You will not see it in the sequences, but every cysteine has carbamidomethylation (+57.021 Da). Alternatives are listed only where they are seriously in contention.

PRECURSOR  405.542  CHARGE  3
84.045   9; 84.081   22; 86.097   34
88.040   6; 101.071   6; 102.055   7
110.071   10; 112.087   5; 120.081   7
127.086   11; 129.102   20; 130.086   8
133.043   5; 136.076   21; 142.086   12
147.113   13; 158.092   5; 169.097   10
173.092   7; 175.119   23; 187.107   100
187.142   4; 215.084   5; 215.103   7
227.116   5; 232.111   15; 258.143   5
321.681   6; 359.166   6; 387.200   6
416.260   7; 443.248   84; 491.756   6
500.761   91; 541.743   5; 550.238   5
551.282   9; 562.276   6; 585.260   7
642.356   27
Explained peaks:
* 175.12 = y_1
* 416.26 = y_3
* 642.36 = y_5
* 321.68 = y_5++
* 443.25 = y_7++
* 500.76 = y_8++
* 215.10 = b_2
* 158.09 = y_1-NH3
* 491.76 = y_8-H2O++
* 88.04 = a_1
* 187.11 = a_2
* 359.17 = DSR internal
* 84.05 = imm E-H2O
* 86.10 = imm L/I
* 101.07 = imm Q
* 102.06 = imm E
* 112.09 = imm R-NH3
Interpretation: DVDSRPEIQR (99%)
Elemental formula: C49H83N17O19
Monoisotopic mass: 1213.6051 Da
Matched intensity: 66%
Bond coverage: 5 of 9
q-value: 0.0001
Protein match: CKLF-like MARVEL transmembrane domain-containing protein 4 (Cmtm4, Q8CJ61)
Residues: 196-205
Observed mass: 1213.604 Da

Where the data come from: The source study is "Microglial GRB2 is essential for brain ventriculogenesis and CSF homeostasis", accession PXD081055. The sample comes from Mus musculus. Experimental condition: material: whole brain; genotype: wild type (Grb2 fl/fl control). Protein digestion was performed with trypsin. Spectra from Q Exactive Plus, fragmentation method HCD.